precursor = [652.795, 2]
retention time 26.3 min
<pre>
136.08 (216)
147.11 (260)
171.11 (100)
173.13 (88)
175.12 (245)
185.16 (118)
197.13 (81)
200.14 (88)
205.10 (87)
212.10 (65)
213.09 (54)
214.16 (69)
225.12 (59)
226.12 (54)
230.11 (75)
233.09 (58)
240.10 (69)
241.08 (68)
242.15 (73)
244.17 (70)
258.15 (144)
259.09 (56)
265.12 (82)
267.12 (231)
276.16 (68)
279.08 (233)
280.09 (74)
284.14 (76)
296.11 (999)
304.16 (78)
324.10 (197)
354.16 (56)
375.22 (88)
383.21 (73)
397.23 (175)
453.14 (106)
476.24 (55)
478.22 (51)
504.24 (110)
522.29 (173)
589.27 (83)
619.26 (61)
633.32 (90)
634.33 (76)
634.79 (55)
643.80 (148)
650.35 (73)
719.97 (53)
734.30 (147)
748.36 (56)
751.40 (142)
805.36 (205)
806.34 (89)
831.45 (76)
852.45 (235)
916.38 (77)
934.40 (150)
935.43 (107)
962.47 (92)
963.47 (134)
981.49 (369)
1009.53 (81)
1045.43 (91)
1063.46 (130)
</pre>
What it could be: {"C(+57.02)YETTQFVEK": "very high"}
Mods: carbamidomethylation on C1 | Molecular formula: C57H85N13O20S | Share of listed intensity explained: 46% | Bonds covered: 8 of 9 | Source protein: Unconventional myosin-VI (MYO6, Q9UM54) | Position in protein: 587-596 | Measured neutral mass: 1303.575 Da | Stretches of unproven order: C1-Y2
Fragment ions: 296.11 (a2+); 981.49 (y8+); 147.11 (y1+); 852.45 (y7+); 136.08 (imm. Y); 324.10 (b2+); 522.29 (y4+); 643.80 (prec-H2O++); 258.15 (y2-H2O+); 751.40 (y6+); 963.47 (y8-H2O+); 504.24 (internal QFVE); 453.14 (b3+); 633.32 (y5-NH3+); 375.22 (y3+); 230.11 (internal TQ); 650.35 (y5+); 276.16 (y2+); 212.10 (internal TQ-H2O)

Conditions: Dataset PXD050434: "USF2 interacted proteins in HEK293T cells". This sample is of Homo sapiens origin. Sample conditions: strain: HEK293T; material: cells; genotype: overexpression of GFP-USF2; treatment: GFP-Trap pull-down (bait GFP-USF2); extract: GFP-Trap eluate. The digestion used trypsin. Acquired on Orbitrap Exploris 240 with HCD.